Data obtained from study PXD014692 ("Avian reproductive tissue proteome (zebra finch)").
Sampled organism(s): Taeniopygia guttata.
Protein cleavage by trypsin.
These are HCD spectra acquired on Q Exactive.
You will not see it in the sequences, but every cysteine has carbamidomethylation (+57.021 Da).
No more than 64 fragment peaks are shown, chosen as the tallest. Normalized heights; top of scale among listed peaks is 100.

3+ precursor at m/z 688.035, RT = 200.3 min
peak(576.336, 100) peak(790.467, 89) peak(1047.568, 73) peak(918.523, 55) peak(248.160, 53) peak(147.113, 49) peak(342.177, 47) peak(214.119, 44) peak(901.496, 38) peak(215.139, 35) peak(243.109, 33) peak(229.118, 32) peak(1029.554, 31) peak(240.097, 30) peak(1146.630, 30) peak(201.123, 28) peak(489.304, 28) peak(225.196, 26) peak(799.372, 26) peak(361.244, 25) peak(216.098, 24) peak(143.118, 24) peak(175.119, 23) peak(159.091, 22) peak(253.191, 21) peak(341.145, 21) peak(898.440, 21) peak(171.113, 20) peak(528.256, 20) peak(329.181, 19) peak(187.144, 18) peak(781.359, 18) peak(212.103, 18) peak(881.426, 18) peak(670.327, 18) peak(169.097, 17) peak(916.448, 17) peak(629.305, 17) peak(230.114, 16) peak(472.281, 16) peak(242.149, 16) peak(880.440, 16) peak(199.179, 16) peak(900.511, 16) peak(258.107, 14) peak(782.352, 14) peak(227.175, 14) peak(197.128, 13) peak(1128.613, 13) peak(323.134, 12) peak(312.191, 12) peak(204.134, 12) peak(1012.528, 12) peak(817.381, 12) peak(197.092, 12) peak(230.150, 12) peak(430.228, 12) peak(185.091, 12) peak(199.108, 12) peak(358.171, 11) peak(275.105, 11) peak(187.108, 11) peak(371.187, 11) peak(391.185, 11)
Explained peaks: 147.11 [y1+ +K]; 248.16 [y2+ +T]; 361.24 [y3+ +L]; 489.30 [y4+ +Q]; 576.34 [y5+ +S]; 790.47 [y7+ +TL]; 918.52 [y8+ +Q]; 1047.57 [y9+ +E]; 1146.63 [y10+ +V]; 214.12 [b2+ +VN]; 342.18 [b3+ +Q]; 528.26 [b4+ +W]; 629.31 [b5+ +T]; 817.38 [b7+ +TS]; 916.45 [b8+ +V]; 230.15 [y2-H2O+]; 472.28 [y4-NH3+]; 900.51 [y8-H2O+]; 901.50 [y8-NH3+]; 1029.55 [y9-H2O+]; 197.09 [b2-NH3+]; 799.37 [b7-H2O+]; 898.44 [b8-H2O+]; 169.10 [int. SV-H2O]; 187.11 [int. SV]; 187.14 [int. TL-CO]; 197.13 [int. TL-H2O]; 201.12 [int. LS]; 212.10 [int. QT-H2O]; 215.14 [int. TL]; 216.10 [int. SQ]; 229.12 [int. VE]; 230.11 [int. QT]; 240.10 [int. EQ-H2O]; 242.15 [int. QL]; 243.11 [int. NQ]; 258.11 [int. EQ]; 329.18 [int. LSQ]; 430.23 [int. QTLS]; 159.09 [Imm-W]
Best candidate: VNQWTTSVVEQTLSQLTK
Confidence in the match: very strong
PTMs: none
Share of listed intensity explained: 76%
Bonds covered: 14 of 17
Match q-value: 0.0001
From protein: Dynein light chain Tctex-type 1 (DYNLT1, B5FXR4)
Residues: 39-56
Protein's organism: Taeniopygia guttata
Order not shown by the fragments: V1-N2, T6-S7, T12-L13